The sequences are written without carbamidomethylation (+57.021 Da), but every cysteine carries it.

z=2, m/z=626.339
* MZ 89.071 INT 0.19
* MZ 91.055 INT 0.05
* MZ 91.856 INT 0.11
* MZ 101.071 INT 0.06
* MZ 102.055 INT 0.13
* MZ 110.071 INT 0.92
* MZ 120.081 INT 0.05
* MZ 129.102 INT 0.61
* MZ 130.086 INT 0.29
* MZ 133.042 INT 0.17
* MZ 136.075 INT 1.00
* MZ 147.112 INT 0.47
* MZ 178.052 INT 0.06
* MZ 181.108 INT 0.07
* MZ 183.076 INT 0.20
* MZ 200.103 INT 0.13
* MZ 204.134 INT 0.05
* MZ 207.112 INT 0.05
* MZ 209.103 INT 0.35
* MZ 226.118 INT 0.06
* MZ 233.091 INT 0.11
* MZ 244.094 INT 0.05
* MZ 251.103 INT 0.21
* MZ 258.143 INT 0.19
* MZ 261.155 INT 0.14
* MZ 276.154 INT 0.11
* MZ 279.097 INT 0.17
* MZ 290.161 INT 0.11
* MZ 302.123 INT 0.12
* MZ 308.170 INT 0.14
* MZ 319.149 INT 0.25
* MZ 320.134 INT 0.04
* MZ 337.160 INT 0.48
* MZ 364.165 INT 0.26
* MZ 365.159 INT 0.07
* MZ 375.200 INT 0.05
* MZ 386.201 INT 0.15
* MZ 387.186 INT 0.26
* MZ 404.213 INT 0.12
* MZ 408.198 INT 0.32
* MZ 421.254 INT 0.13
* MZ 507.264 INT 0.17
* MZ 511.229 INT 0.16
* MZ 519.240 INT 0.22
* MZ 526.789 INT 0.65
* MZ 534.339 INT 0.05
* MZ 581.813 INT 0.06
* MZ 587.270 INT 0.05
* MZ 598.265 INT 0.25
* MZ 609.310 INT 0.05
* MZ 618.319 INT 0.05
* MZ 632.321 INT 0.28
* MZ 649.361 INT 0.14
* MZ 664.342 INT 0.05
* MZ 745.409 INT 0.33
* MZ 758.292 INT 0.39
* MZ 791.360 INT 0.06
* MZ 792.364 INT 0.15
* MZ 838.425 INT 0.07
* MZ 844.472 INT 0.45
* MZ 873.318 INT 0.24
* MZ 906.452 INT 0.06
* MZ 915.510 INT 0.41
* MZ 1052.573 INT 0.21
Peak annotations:
147.112: y1
276.154: y2
404.213: y3
519.240: y4
632.321: y5
745.409: y6
844.472: y7
915.510: y8
1052.573: y9
526.789: y9(2+)
200.103: b2
337.160: b3
408.198: b4
507.264: b5
129.102: y1-H2O
130.086: y1-NH3
258.143: y2-H2O
386.201: y3-H2O
387.186: y3-NH3
581.813: y10-H2O(2+)
183.076: b2-NH3
319.149: b3-H2O
320.134: b3-NH3
181.108: int(HA-CO)
209.103: int(HA)
244.094: int(DQ)
308.170: int(HAV)
421.254: int(HAVI)
101.071: imm(Q)
102.055: imm(E)
110.071: imm(H)
Proposed peptide: AQHAVILDQEK
Estimated confidence: 0.99
Close rivals: none found
Mods: none
Chemical formula: C54H90N16O18
Monoisotopic mass: 1250.6619 Da
Bonds covered: 9 of 10
Order taken from the database: A1-Q2

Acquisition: The origin of the sample is Saccharomyces cerevisiae. The proteins underwent trypsin digestion. Tandem mass spectra were obtained on Q Exactive by means of HCD fragmentation.